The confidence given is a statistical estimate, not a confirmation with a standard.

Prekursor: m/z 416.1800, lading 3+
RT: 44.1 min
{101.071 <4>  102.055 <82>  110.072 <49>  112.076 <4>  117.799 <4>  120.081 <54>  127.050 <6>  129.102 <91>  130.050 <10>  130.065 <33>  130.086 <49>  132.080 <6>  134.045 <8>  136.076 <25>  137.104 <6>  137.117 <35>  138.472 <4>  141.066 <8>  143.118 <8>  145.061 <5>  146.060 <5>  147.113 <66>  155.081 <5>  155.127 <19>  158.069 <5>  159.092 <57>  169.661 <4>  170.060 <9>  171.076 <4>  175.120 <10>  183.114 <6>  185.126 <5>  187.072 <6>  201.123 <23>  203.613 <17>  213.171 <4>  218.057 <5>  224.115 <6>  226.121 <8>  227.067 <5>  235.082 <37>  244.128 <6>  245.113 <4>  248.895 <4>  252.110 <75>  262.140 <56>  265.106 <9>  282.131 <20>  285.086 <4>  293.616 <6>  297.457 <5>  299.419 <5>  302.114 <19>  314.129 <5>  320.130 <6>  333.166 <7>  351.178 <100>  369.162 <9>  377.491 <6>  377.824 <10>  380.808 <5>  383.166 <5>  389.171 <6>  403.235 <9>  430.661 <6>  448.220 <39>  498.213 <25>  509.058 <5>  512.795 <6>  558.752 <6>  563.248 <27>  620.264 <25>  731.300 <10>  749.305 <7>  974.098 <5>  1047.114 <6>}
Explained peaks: 147.113: y1 +K; 262.140: y2 +D; 448.220: y3 +W; 563.248: y4 +D; 282.131: y4^2+; 620.264: y5 +G; 749.305: y6 +E; 252.110: b2 +NH; 351.178: b3 +V; 498.213: b4 +M(+15.99); 314.129: b5^2+ +E; 129.102: y1-18; 130.086: y1-17; 244.128: y2-18; 245.113: y2-17; 731.300: y6-18; 235.082: b2-17; 333.166: b3-18; 224.115: a2; 187.072: int EG; 302.114: int DW; 102.055: imm(E); 110.072: imm(H); 159.092: imm(W)
Ranking:
1) NHVM(+15.99)EGDWDK [0.99]
Molecular formula: C52H75N15O19S; Calculated monoisotopic mass: 1245.5084 Da; Share of listed intensity explained: 65%; Protein: WD repeat-containing protein 26 (WDR26, Q9H7D7); Taxon: Homo sapiens; Residues the ladder does not order: N1-H2

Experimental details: Organism(s): Homo sapiens. Formalin-fixed paraffin-embedded tumor tissues from 20 patients with diffuse large B-cell lymphoma were profiled by super-SILAC spike-in proteomics with hybrid label-free quantification to test whether protein expression segregates the cell-of-origin subtypes (ABC vs GCB). Each patient sample was fractionated into six strong anion exchange fractions, and support vector machines were used to select discriminating proteins. The protease here was trypsin. Method used for fragmentation: HCD.